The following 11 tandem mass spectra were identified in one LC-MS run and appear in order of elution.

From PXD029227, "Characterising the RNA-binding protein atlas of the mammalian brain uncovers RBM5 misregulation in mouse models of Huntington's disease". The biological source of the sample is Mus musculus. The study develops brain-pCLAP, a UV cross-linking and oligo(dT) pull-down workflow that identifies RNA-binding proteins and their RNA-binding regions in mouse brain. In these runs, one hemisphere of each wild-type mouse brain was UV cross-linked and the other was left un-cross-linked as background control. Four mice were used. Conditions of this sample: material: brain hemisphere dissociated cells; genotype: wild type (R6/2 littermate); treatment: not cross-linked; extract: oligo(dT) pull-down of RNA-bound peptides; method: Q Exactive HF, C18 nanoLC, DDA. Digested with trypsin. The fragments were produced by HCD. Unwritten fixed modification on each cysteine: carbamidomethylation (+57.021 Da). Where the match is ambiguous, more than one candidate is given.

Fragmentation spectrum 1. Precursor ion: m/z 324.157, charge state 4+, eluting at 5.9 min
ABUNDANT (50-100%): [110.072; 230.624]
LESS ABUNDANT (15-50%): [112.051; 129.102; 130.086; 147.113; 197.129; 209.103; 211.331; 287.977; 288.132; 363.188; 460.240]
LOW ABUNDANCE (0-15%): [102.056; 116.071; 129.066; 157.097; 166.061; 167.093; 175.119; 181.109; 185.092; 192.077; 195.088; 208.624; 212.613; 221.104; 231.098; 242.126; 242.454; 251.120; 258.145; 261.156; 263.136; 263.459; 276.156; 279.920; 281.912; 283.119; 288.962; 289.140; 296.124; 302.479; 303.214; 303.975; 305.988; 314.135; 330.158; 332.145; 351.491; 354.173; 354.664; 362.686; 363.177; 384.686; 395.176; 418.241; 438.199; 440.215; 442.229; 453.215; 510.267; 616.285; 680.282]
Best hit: QLM[Oxidation]HNGHPSEK
Match confidence: near certain
Modifications: oxidation on M3 | Backbone bonds with an ion: 7 of 10 | Neutral mass: 1292.599 Da
What each peak is: 110.072 imm H; 230.624 y4 2+; 129.102 y1-H2O; 460.240 y4; 147.113 y1; 363.188 y3; 130.086 y1-NH3; 258.145 y2-H2O; 453.215 y8 2+; 302.479 y8 3+; 276.156 y2; 102.056 imm E; 314.135 int(PSE); 351.491 y9 3+; 296.124 int(PSE-H2O); 442.229 y4-H2O; 384.686 y7 2+; 680.282 b6-NH3

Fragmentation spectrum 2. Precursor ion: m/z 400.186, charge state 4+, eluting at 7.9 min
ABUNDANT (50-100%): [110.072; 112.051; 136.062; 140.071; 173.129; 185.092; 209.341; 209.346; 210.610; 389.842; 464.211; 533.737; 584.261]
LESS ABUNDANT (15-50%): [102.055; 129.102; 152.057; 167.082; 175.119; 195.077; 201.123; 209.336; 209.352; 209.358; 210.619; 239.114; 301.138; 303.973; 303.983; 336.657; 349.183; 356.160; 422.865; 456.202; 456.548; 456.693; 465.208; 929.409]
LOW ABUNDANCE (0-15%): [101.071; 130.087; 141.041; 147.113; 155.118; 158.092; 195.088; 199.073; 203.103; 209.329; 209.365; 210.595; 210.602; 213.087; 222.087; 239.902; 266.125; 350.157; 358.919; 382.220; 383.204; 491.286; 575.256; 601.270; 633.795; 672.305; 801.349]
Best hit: ETTVTHQEAHDSSR
Match confidence: near certain
Modifications: none | Backbone bonds with an ion: 11 of 13 | Neutral mass: 1596.715 Da
What each peak is: 173.129 int(TV-CO); 110.072 imm H; 389.842 y10 3+; 584.261 y10 2+; 533.737 y9 2+; 464.211 y4; 356.160 y9 3+; 239.114 int(TH); 349.183 y3; 422.865 y11 3+; 929.409 y8; 456.693 y8-NH3 2+; 301.138 y5 2+; 175.119 y1; 456.548 y12 3+; 456.202 y8-H2O 2+; 336.657 y6 2+; 102.055 a1; 201.123 int(TV); 465.208 y8 2+; 575.256 y10-H2O 2+; 672.305 y6; 101.071 imm Q; 601.270 y5; 213.087 b2-H2O; 801.349 y7; 266.125 int(HQ); 158.092 y1-NH3; 203.103 a2; 633.795 y11 2+

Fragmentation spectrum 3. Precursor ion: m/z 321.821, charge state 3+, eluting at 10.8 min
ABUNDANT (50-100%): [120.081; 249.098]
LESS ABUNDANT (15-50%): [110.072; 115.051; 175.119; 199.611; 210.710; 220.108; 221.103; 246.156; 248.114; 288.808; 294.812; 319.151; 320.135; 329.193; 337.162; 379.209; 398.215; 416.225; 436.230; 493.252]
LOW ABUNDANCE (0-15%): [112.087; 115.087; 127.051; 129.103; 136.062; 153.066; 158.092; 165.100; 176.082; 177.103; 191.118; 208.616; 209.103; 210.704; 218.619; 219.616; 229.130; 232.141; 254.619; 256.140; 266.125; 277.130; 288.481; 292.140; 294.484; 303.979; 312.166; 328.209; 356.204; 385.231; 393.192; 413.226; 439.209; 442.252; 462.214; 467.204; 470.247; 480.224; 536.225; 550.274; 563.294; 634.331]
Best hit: QHAFSM[Oxidation]AR
Match confidence: near certain
Modifications: oxidation on M6 | Backbone bonds with an ion: 6 of 7 | Neutral mass: 962.441 Da
What each peak is: 120.081 imm F; 249.098 b2-NH3; 246.156 y2; 416.225 y4-CH4SO; 320.135 b3-NH3; 175.119 y1; 329.193 y3-CH4SO; 110.072 imm H; 337.162 b3; 248.114 b2-H2O; 319.151 b3-H2O; 393.192 y3; 480.224 y4; 563.294 y5-CH4SO; 634.331 y6-CH4SO; 266.125 b2; 229.130 y2-NH3; 158.092 y1-NH3; 209.103 int(HA); 462.214 y4-H2O; 277.130 b5-H2O 2+; 467.204 b4-NH3; 112.087 imm R-NH3

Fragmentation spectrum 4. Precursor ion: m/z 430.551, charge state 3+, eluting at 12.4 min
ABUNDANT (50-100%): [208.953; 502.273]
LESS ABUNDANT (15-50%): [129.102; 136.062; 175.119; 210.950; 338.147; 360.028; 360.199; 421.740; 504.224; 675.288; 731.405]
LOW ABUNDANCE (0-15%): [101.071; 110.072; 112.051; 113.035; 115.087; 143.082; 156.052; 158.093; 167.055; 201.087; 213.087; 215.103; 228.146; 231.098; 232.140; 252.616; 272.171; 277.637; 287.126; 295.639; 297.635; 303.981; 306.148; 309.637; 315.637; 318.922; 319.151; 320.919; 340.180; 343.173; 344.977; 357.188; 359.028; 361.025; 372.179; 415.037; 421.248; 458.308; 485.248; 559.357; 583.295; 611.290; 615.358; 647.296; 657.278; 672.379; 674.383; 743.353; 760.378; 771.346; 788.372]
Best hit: RAEM[Oxidation]NGLAAQGR
Match confidence: near certain
Modifications: oxidation on M4 | Backbone bonds with an ion: 9 of 11 | Neutral mass: 1288.631 Da
What each peak is: 502.273 y5; 675.288 b6; 338.147 b6 2+; 504.224 b4; 360.199 y3; 175.119 y1; 309.637 b5 2+; 615.358 y6; 357.188 b3; 611.290 b6-CH4SO; 788.372 b7; 232.140 y2; 252.616 b4 2+; 647.296 a6; 771.346 b7-NH3; 228.146 b2; 343.173 y3-NH3; 158.093 y1-NH3; 672.379 y7; 760.378 a7; 657.278 b6-H2O; 485.248 y5-NH3; 101.071 imm Q

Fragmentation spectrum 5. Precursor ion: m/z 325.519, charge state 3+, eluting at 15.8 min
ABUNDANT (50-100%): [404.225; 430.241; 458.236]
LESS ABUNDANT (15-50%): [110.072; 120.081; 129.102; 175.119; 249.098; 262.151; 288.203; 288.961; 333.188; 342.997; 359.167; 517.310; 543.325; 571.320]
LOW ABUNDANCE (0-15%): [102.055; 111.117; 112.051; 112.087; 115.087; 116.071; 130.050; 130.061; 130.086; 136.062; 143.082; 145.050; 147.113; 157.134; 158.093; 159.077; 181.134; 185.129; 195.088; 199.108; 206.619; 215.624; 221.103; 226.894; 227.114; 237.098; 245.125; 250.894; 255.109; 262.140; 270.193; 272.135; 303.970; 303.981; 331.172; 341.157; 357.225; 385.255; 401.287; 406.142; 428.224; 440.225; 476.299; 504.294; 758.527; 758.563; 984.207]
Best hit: RDSVLAASR
Match confidence: near certain
Modifications: none | Backbone bonds with an ion: 7 of 8 | Neutral mass: 973.535 Da
What each peak is: 404.225 y4; 458.236 b4; 430.241 a4; 359.167 b3; 175.119 y1; 333.188 y3; 571.320 b5; 517.310 y5; 543.325 a5; 262.151 y2; 272.135 b2; 158.093 y1-NH3; 115.087 int(AA-CO); 245.125 y2-NH3; 341.157 b3-H2O; 157.134 int(LA-CO); 143.082 int(AA); 112.087 imm R-NH3; 331.172 a3; 185.129 int(LA); 440.225 b4-H2O; 255.109 b2-NH3; 159.077 int(AS)

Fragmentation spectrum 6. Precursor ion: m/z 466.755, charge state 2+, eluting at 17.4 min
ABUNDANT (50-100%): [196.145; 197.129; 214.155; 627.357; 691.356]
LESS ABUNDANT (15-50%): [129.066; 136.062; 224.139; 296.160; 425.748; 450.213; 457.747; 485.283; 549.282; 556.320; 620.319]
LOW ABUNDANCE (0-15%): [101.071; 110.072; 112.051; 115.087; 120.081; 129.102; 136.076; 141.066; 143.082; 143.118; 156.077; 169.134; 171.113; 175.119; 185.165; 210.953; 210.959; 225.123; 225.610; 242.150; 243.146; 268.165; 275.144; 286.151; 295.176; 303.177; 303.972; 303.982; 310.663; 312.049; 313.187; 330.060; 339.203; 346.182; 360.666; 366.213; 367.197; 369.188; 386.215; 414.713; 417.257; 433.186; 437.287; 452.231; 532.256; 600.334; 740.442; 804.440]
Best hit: QIAAVM[Oxidation]QR
Match confidence: near certain
Modifications: oxidation on M6 | Backbone bonds with an ion: 7 of 7 | Neutral mass: 931.495 Da
What each peak is: 627.357 y6-CH4SO; 691.356 y6; 214.155 a2; 549.282 y4; 450.213 y3; 620.319 y5; 457.747 precursor-H2O 2+; 296.160 b3-NH3; 556.320 y5-CH4SO; 224.139 b2-H2O; 485.283 y4-CH4SO; 175.119 y1; 386.215 y3-CH4SO; 242.150 b2; 367.197 b4-NH3; 303.177 y2; 275.144 y4 2+; 295.176 b3-H2O; 225.123 b2-NH3; 143.118 int(AV-CO); 143.082 int(AA); 366.213 b4-H2O; 115.087 int(AA-CO); 101.071 a1; 310.663 y5 2+; 286.151 y2-NH3; 804.440 y7; 433.186 y3-NH3; 740.442 y7-CH4SO; 171.113 int(AV); 346.182 y6 2+; 243.146 y4-CH4SO 2+; 532.256 y4-NH3; 313.187 b3

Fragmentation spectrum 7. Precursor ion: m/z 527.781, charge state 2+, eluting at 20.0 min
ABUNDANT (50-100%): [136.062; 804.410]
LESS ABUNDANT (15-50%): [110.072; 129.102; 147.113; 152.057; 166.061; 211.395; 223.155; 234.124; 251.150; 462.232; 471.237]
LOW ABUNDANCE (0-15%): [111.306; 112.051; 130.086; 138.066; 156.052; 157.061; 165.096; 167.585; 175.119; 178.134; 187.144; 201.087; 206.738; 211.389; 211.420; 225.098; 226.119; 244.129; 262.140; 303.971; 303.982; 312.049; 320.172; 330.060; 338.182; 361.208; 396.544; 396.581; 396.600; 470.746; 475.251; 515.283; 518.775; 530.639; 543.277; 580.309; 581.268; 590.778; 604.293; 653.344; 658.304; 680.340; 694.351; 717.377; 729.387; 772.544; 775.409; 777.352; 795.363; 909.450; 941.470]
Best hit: IHSLENVDK
Match confidence: near certain
Modifications: none | Backbone bonds with an ion: 8 of 8 | Neutral mass: 1053.547 Da
What each peak is: 804.410 y7; 251.150 b2; 471.237 y8 2+; 110.072 imm H; 129.102 y1-H2O; 462.232 y8-H2O 2+; 223.155 a2; 147.113 y1; 262.140 y2; 130.086 y1-NH3; 518.775 precursor-H2O 2+; 338.182 b3; 475.251 y4; 604.293 y5; 225.098 int(HS); 717.377 y6; 320.172 b3-H2O; 941.470 y8; 361.208 y3; 580.309 b5; 694.351 b6; 775.409 b7-H2O; 244.129 y2-H2O

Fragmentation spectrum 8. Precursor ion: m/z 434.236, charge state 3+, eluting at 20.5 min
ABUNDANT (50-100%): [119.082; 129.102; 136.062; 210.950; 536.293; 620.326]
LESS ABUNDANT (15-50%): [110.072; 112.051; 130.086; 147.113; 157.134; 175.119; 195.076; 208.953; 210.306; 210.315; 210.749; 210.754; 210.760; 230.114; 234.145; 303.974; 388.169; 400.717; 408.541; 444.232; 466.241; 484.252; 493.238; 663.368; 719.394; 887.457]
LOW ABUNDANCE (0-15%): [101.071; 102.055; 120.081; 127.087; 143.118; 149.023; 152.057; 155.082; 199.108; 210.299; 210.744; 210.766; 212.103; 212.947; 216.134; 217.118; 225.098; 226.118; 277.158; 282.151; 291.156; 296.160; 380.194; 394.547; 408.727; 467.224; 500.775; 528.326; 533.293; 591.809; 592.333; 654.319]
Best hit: TQALSHASSAISK
Match confidence: near certain
Modifications: none | Backbone bonds with an ion: 8 of 12 | Neutral mass: 1299.686 Da
What each peak is: 129.102 y1-H2O; 536.293 y11 2+; 663.368 y7; 147.113 y1; 234.145 y2; 400.717 y8 2+; 110.072 imm H; 230.114 b2; 130.086 y1-NH3; 444.232 y9 2+; 887.457 y9; 591.809 y12-NH3 2+; 217.118 y2-NH3; 500.775 y10 2+; 592.333 y6; 216.134 y2-H2O; 212.103 b2-H2O; 101.071 imm Q

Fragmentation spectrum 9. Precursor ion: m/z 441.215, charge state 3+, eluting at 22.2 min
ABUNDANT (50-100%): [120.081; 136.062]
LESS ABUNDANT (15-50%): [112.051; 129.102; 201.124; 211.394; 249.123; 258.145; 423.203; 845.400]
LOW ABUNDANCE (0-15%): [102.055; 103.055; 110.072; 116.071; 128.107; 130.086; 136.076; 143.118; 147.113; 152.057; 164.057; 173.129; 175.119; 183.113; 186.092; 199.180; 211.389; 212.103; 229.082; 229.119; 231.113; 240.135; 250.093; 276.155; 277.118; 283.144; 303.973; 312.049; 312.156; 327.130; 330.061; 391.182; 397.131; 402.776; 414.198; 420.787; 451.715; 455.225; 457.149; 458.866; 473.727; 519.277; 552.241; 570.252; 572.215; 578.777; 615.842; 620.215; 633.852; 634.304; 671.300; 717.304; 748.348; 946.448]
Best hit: FEVTPNDKDEK
Match confidence: near certain
Modifications: none | Backbone bonds with an ion: 9 of 10 | Neutral mass: 1320.623 Da
What each peak is: 120.081 imm F; 423.203 y7 2+; 845.400 y7; 249.123 a2; 258.145 y2-H2O; 201.124 int(VT); 129.102 y1-H2O; 277.118 b2; 276.155 y2; 173.129 int(VT-CO); 570.252 int(PNDKD); 473.727 y8 2+; 147.113 y1; 102.055 imm E; 130.086 y1-NH3; 671.300 b6-NH3; 455.225 int(PNDK); 183.113 int(VT-H2O); 748.348 y6; 414.198 y7-H2O 2+; 229.119 int(EV); 519.277 y4; 578.777 y10-H2O 2+; 634.304 y5; 212.103 int(PN); 946.448 y8; 327.130 int(PND); 391.182 y3

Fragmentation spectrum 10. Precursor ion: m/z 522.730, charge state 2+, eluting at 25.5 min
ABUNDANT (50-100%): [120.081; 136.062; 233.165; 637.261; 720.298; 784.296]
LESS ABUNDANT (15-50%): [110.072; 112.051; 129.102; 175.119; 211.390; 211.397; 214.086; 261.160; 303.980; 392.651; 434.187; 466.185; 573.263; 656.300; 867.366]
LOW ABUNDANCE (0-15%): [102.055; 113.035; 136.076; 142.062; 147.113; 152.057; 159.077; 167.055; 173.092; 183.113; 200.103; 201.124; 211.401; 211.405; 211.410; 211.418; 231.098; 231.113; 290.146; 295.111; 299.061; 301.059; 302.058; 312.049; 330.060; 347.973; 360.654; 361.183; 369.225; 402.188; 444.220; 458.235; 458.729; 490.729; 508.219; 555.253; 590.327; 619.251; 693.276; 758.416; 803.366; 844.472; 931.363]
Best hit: LFM[Oxidation]EM[Oxidation]ADR
Match confidence: near certain
Modifications: oxidation on M3 and oxidation on M5 | Backbone bonds with an ion: 7 of 7 | Neutral mass: 1043.445 Da
What each peak is: 120.081 imm F; 233.165 a2; 720.298 y6-CH4SO; 784.296 y6; 637.261 y5; 175.119 y1; 573.263 y5-CH4SO; 867.366 y7-CH4SO; 434.187 y7-CH4SO 2+; 261.160 b2; 392.651 y6 2+; 466.185 y7 2+; 361.183 y3; 444.220 y4-CH4SO; 360.654 y6-CH4SO 2+; 508.219 y4; 931.363 y7; 619.251 y5-H2O; 490.729 precursor-CH4SO 2+; 290.146 y2; 295.111 int(FM[Oxidation]); 102.055 imm E

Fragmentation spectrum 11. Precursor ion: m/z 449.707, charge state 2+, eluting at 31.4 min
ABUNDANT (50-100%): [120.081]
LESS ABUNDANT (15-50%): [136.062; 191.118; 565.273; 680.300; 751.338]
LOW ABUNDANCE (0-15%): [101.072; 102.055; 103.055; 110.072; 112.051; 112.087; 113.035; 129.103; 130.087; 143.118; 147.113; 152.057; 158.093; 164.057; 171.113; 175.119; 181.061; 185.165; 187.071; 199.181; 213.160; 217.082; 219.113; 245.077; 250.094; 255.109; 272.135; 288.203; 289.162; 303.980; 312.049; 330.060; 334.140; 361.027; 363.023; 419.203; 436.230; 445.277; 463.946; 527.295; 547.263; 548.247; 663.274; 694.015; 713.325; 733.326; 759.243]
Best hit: FADEFNR
Match confidence: near certain
Modifications: none | Backbone bonds with an ion: 6 of 6 | Neutral mass: 897.399 Da
What each peak is: 120.081 imm F; 680.300 y5; 191.118 a2; 751.338 y6; 565.273 y4; 219.113 b2; 436.230 y3; 175.119 y1; 272.135 y2-NH3; 547.263 y4-H2O; 289.162 y2; 245.077 int(DE); 158.093 y1-NH3; 663.274 y5-NH3; 419.203 y3-NH3; 217.082 int(DE-CO); 102.055 imm E; 334.140 b3; 187.071 int(AD); 112.087 imm R-NH3; 733.326 y6-H2O; 548.247 y4-NH3